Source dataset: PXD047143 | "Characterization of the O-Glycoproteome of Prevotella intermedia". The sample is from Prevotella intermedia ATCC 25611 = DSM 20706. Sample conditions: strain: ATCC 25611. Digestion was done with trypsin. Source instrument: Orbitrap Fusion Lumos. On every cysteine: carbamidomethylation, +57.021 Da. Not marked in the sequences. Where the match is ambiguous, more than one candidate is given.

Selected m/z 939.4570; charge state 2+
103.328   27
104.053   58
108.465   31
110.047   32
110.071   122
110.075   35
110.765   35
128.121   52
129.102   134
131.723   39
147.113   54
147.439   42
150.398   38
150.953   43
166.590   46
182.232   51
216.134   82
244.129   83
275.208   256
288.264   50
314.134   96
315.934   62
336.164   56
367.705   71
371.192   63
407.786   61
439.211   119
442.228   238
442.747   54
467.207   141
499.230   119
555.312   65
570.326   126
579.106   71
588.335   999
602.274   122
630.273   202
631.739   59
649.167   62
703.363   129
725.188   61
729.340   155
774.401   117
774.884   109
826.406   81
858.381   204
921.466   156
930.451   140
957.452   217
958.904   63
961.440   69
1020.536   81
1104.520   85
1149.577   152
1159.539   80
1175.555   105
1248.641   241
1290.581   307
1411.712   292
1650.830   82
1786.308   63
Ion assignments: 147.113 = y1; 275.208 = y2; 588.335 = y5; 703.363 = y6; 774.401 = y7; 921.466 = y8; 1020.536 = y9; 1149.577 = y10; 1248.641 = y11; 1411.712 = y12; 774.884 = y13 2+; 467.207 = b4; 630.273 = b5; 729.340 = b6; 858.381 = b7; 957.452 = b8; 1104.520 = b9; 1175.555 = b10; 1290.581 = b11; 129.102 = y1-H2O; 570.326 = y5-H2O; 439.211 = a4; 602.274 = a5; 930.451 = precursor-H2O 2+; 216.134 = int(DK-CO); 244.129 = int(DK); 314.134 = int(DPT); 336.164 = int(PTH); 442.228 = int(PTDK); 499.230 = int(PTHY); 104.053 = Imm-M; 110.071 = Imm-H
Top candidate: MPTHYVEVFADPTDKK, 99%
Modified residues: none; Chemical formula: C85H128N20O26S; Share of listed intensity explained: 78%; Backbone bonds with an ion: 11 of 15; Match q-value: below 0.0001; Order taken from the database: M1-T3, P12-D14